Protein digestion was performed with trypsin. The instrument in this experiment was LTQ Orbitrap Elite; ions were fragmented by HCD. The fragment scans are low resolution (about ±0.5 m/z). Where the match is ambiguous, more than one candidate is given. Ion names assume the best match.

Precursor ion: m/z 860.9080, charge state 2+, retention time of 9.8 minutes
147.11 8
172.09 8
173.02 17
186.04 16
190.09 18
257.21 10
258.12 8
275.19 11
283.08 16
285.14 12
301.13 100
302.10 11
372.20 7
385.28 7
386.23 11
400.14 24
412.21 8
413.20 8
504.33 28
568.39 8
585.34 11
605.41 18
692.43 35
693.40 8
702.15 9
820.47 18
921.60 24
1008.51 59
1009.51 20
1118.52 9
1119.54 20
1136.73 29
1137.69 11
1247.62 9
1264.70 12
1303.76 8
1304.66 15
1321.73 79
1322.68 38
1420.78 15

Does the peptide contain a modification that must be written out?
The answer is no.

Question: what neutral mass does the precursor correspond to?
It comes to 1719.801 Da, via (m/z − 1.00728) × 2.

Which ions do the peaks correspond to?
y1 = 147.11; y2 = 275.19; y4 = 504.33; y5 = 605.41; y6 = 692.43; y7 = 820.47; y8 = 921.60; y9 = 1008.51; y10 = 1136.73; y11 = 1264.70; y12 = 1321.73; y13 = 1420.78; b2 = 173.02; b3 = 301.13; b4 = 400.14; b6 = 585.34; y2-H2O = 257.21; y3-H2O = 385.28; y3-NH3 = 386.23; y10-H2O = 1118.52; y10-NH3 = 1119.54; y11-NH3 = 1247.62; y12-H2O = 1303.76; y12-NH3 = 1304.66; y13-H2O(2+) = 702.15; b3-H2O = 283.08; b6-NH3 = 568.39; a4 = 372.20; y6+i = 693.40; y9+i = 1009.51; y10+i = 1137.69; y12+i = 1322.68

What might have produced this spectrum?
DGQVGQQSTQSTTQQK 99%

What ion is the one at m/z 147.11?
m/z 147.11 is identified as y1, representing the last residue (K), charge 1+.